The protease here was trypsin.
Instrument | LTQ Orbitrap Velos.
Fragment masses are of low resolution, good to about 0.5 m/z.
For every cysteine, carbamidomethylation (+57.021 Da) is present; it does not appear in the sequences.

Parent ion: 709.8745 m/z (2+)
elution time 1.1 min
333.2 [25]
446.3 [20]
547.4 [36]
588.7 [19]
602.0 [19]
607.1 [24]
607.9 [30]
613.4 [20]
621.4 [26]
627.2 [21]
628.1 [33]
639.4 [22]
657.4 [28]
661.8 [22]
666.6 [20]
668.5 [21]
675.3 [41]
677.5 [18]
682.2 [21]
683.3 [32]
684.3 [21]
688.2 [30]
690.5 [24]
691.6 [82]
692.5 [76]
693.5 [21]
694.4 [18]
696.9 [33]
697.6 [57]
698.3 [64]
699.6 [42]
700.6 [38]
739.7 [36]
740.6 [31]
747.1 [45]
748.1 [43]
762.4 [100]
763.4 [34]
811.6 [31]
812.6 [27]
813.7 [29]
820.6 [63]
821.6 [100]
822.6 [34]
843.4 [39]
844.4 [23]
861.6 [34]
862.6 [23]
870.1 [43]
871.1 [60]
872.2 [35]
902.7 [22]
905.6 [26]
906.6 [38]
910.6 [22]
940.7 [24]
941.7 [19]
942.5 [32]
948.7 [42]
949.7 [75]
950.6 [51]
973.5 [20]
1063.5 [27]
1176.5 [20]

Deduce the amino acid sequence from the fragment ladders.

The precursor ion (m/z 709.8745, charge 2+) has a neutral mass of 1417.734 Da.

The y ladder begins at 19.018 (water plus a proton) and is read from the C-terminus:
y(n) 333.2: +314.2 = possibly K/Q + W (order not shown)
y(n) 446.3: +113.1 = L/I
y(n) 547.4: +101.1 = T
y(n) 675.3: +127.9 = K/Q
y(n) 762.4: +87.1 = S
y(n) 861.6: +99.2 = V
y(n) 948.7: +87.1 = S
y(n) 1063.5: +114.8 = D
y(n) 1176.5: +113.0 = L/I
Going from the last y ion to the whole peptide (MH+): 242.2 = possibly E + L/I, or K/Q + N (order not shown)

The b ladder begins at 1.007 (a proton) and is read from the N-terminus:
b(n) 657.4: +656.4 = an open gap
b(n) 973.5: +316.1 = possibly C(+57.02) + R (order not shown)

That gives [gap 242.2]LDSVS(K/Q)TL[gap 314.2]; these steps do not settle the rest. L stands for leucine or isoleucine, which have the same mass.

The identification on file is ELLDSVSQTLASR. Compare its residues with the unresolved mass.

242.2 = EL (calculated 242.127)
314.2 = ASR (calculated 314.170)
Calculated mass 1417.741 Da; observed 1417.734 Da.

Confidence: confident
Ion assignments: 333.2 [y(3)]; 446.3 [y(4)]; 547.4 [y(5)]; 639.4 [b(6)-H2O]; 657.4 [b(6)]; 675.3 [y(6)]; 762.4 [y(7)]; 763.4 [y(7) 13C]; 861.6 [y(8)]; 862.6 [y(8) 13C]; 948.7 [y(9)]; 973.5 [b(9)]; 1063.5 [y(10)]; 1176.5 [y(11)]